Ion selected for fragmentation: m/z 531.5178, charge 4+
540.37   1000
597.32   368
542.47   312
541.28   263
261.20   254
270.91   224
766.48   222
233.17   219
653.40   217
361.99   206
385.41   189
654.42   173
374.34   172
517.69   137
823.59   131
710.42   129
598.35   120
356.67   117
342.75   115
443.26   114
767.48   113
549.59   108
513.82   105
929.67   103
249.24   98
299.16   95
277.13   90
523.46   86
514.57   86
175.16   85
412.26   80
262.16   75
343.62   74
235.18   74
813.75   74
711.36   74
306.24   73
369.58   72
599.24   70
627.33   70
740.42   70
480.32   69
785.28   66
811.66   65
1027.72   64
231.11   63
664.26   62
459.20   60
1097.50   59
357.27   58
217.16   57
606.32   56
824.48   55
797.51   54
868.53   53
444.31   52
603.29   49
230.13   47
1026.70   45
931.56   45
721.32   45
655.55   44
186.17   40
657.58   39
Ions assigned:
- y1 +R, 175.16
- y2 +M, 306.24
- y3 +H, 443.26
- y4 +P, 540.37
- y4^2, 270.91
- y5 +L, 653.40
- y6 +L, 766.48
- y7 +Y, 929.67
- y8 +P, 1026.70
- y8^2, 513.82
- y13^3, 523.46
- b5^2, 342.75
- b6 +L, 797.51
- b7 +A, 868.53
- b9 +ND, 1097.50
- b9^2, 549.59
- b10^2 +P, 597.32
- a2, 235.18
- y4 13C, 541.28
- y6 13C, 767.48
Sequence: FDVH(cam)QLANDPYLLPHMR
Match confidence: doubtful
Other candidates: FDVHQLAND(cam)PYLLPHMR, doubtful; FD(cam)VHQLANDPYLLPHMR, doubtful
These differ only in where the modification sits.
Precursor neutral mass: 2122.042 Da

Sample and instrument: This one is from Homo sapiens. Enzymatic digestion was performed using trypsin. The spectra were recorded on Orbitrap Fusion Lumos. The fragment scans are low resolution (about ±0.5 m/z).